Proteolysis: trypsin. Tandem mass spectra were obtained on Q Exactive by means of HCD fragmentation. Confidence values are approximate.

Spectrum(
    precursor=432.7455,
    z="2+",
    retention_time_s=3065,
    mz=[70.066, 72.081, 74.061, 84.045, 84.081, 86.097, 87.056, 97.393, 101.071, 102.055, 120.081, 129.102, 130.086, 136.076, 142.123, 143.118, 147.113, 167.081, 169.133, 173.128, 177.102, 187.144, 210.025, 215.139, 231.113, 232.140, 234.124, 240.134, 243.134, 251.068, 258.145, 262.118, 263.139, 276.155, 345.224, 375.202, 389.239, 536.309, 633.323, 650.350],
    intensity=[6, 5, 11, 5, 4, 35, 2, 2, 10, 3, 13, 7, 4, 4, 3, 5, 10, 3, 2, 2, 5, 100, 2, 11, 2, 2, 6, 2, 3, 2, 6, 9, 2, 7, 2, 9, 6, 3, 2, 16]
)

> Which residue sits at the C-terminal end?
Lysine, written K.

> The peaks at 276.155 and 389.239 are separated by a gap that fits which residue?
Gap of 113.084 observed, consistent with residue mass 113.084 for leucine or isoleucine (L/I).

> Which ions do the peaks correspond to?
74.061: a1, 84.045: Imm-E-H2O, 84.081: Imm-K-NH3, 86.097: Imm-L/I, 87.056: Imm-N, 102.055: Imm-E, 120.081: Imm-F, 129.102: y1-H2O, 130.086: y1-NH3, 147.113: y1, 187.144: a2, 215.139: b2, 234.124: internal NF-CO, 243.134: internal LE, 258.145: y2-H2O, 262.118: internal NF, 276.155: y2, 375.202: internal INF, 389.239: y3, 536.309: y4, 633.323: y5-NH3, 650.350: y5

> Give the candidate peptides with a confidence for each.
TINFLEK
Match confidence: 99%

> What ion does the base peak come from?
Ion a2 is the peak at m/z 187.144: the first 2 residues (TI), charge 1+, minus CO.

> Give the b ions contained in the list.
b2.

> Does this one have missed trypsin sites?
None.

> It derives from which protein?
UDP-N-acetylglucosamine diphosphorylase (PLOB_00012769, A0ABN8R438), residues 335 to 341.